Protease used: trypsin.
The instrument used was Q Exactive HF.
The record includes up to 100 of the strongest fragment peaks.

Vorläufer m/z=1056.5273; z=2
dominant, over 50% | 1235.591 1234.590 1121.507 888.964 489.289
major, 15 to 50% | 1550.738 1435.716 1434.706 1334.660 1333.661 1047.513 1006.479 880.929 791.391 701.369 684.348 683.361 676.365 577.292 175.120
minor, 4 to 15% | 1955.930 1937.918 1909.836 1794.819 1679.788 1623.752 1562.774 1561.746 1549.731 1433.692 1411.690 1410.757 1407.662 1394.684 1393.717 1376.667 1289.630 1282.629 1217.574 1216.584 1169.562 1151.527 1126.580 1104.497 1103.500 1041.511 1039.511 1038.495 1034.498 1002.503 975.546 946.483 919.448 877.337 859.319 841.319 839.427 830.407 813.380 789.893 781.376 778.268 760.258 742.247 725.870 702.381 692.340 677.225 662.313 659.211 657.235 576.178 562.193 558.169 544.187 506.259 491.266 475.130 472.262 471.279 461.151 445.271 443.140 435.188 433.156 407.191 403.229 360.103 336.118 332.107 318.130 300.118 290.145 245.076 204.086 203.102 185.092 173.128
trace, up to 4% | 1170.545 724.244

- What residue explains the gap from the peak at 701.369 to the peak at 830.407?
  The separation is 129.038, consistent with glutamate (E) at residue mass 129.043.

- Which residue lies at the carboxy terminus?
  R, arginine.

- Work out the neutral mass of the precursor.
  A neutral mass of 2111.040 Da follows from (m/z − 1.00728) × 2.

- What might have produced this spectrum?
  YGDVVQGSYSLIEPDGTRR, 90%

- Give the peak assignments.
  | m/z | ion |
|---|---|
| 489.289 | y4 |
| 888.964 | y16^2+ |
| 175.120 | y1 |
| 1047.513 | prec-H2O^2+ |
| 701.369 | y6 |
| 684.348 | y6-NH3 |
| 683.361 | y6-H2O |
| 1411.690 | b13 |
| 336.118 | b3 |
| 407.191 | a4 |
| 1433.692 | y13-NH3 |
| 435.188 | b4 |
| 1623.752 | b15 |
| 813.380 | y7-NH3 |
| 946.483 | y17^2+ |
| 1561.746 | y14-NH3 |
| 1393.717 | y12 |
| 781.376 | y14-NH3^2+ |
| 839.427 | y15^2+ |
| 472.262 | y4-NH3 |
| 1126.580 | y10-NH3 |
| 662.313 | b6 |
| 1282.629 | b12 |
| 725.870 | y13^2+ |
| 789.893 | y14^2+ |
| 1937.918 | b18 |
| 471.279 | y4-H2O |
| 1151.527 | b11-H2O |
| 830.407 | y7 |
| 1169.562 | b11 |
| 1376.667 | y12-NH3 |
| 1289.630 | y11-NH3 |

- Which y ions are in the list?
  y1, y4, y6, y7, y12, y13, y14, y15, y16 and y17.

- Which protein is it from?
  Uncharacterized protein (100116929, A0A7M6UDT1), residues 70 to 88.

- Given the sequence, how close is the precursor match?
  Referenced to the computed m/z of 1056.5214, the error is +5.5 ppm.